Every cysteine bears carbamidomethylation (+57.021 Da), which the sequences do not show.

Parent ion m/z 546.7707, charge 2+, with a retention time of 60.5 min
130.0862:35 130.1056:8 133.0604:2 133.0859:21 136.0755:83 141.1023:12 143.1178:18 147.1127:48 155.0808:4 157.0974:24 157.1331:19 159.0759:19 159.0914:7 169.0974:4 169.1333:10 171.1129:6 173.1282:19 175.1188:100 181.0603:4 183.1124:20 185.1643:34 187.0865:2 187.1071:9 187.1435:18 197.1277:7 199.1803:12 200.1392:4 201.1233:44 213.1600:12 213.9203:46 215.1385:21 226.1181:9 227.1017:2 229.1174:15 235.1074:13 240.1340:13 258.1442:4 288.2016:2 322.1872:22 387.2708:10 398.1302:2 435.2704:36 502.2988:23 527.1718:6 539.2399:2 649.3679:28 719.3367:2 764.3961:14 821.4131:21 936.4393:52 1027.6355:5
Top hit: GVDGDFDLVR, 0.99
Matched intensity: 28%; Backbone bonds with an ion: 7 of 9
Peaks accounted for: y1 +R (175.1188), y3 +LV (387.2708), y4 +D (502.2988), y5 +F (649.3679), y6 +D (764.3961), y7 +G (821.4131), y8 +D (936.4393), b2 +GV (157.0974)

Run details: Digestion of the proteins employed trypsin. The experiment used Q Exactive as its mass spectrometer.